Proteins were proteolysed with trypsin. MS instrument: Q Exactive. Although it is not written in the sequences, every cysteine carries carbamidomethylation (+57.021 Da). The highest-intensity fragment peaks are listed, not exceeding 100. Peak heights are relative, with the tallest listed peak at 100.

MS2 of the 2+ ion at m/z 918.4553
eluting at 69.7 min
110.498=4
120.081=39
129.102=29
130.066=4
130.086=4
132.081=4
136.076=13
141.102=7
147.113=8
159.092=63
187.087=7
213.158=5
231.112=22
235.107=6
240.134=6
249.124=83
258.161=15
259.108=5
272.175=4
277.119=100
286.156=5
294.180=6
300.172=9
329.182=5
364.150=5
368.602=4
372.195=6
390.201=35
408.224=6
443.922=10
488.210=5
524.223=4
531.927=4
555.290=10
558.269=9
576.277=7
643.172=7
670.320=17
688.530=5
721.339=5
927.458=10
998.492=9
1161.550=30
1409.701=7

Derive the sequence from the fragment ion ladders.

A neutral mass of 1834.896 Da follows from the precursor at m/z 918.4553 with charge 2+.

y series from the C-terminal end, starting value H2O + H+ (19.018):
y1 147.113: +128.095 = K
y2 294.180: +147.067 = F
y3 408.224: +114.044 = N
y4 555.290: +147.066 = F
y5 670.320: +115.030 = D
y7 927.458: +257.138 = tentatively E + K, or R + T, order unknown
y8 998.492: +71.034 = A
y9 1161.550: +163.058 = Y
Last y ion to MH+: 674.35 = a stretch of undetermined residues

Stepping through the b ions from the N-terminus, beginning from a proton (1.007):
b2 277.119: +276.112 = tentatively E + F, order unknown
b3 390.201: +113.082 = L/I
b4 576.277: +186.076 = W

b 576.277 plus y 1161.550 differs from the neutral mass plus two protons by 99.08 = V

These steps get as far as {276.112}LWVYA{257.138}DFNFK, leaving the gaps open. L = Leu or Ile.

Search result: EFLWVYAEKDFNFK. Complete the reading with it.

276.112 Da is EF, whose residues add up to 276.111.
257.138 Da is EK, whose residues add up to 257.138.
Peptide mass: 1834.893 Da (calculated).

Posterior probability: 0.99
Labelled peaks:
120.08: Imm-F
129.10: y1-H2O
130.09: y1-NH3
136.08: Imm-Y
147.11: y1
159.09: Imm-W
235.11: internal YA
249.12: a2
258.16: internal WV-CO
259.11: b2-H2O
272.18: internal LW-CO
277.12: b2
286.16: internal WV
294.18: y2
300.17: internal LW
329.18: internal AEK
364.15: internal YAE
372.20: b3-H2O
390.20: b3
408.22: y3
555.29: y4
558.27: b4-H2O
576.28: b4
670.32: y5
927.46: y7
998.49: y8
1161.55: y9